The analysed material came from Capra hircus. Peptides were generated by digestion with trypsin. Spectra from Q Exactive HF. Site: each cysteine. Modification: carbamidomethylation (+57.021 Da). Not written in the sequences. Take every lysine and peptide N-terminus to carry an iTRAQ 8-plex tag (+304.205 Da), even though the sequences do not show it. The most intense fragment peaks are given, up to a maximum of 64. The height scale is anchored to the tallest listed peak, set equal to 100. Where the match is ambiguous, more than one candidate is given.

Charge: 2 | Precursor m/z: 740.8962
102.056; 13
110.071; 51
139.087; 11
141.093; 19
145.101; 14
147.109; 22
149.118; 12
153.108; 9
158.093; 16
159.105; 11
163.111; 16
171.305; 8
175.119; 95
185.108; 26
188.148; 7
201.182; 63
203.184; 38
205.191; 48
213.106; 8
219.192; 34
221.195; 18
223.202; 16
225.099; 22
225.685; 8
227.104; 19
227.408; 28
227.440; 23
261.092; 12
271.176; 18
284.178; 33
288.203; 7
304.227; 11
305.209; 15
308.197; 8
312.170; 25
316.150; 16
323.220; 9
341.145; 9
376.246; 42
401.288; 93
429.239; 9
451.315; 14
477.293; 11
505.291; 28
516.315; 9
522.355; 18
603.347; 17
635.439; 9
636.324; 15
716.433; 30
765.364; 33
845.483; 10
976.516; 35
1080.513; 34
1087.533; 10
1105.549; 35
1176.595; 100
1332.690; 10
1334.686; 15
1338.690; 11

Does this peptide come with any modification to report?
Modifications to report: none.

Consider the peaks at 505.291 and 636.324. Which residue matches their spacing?
Peak-to-peak difference 131.033; matches methionine (M), residue mass 131.040.

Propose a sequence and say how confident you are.
AEMELSDLIR
Chance of being right: 99%

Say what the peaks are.
175.119 [y1] | 288.203 [y2] | 401.288 [y3] | 516.315 [y4] | 603.347 [y5] | 716.433 [y6] | 845.483 [y7] | 976.516 [y8] | 1105.549 [y9] | 376.246 [b1] | 505.291 [b2] | 636.324 [b3] | 765.364 [b4] | 1080.513 [b7] | 158.093 [y1-NH3] | 271.176 [y2-NH3] | 1087.533 [y9-H2O] | 477.293 [a2] | 316.150 [int(LSD)] | 102.056 [imm. E]

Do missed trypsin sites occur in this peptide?
Zero.

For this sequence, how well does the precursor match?
The mass error is -8.9 ppm, as the calculated m/z is 740.9028.

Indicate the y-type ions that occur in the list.
y1, y2, y3, y4, y5, y6, y7, y8 and y9.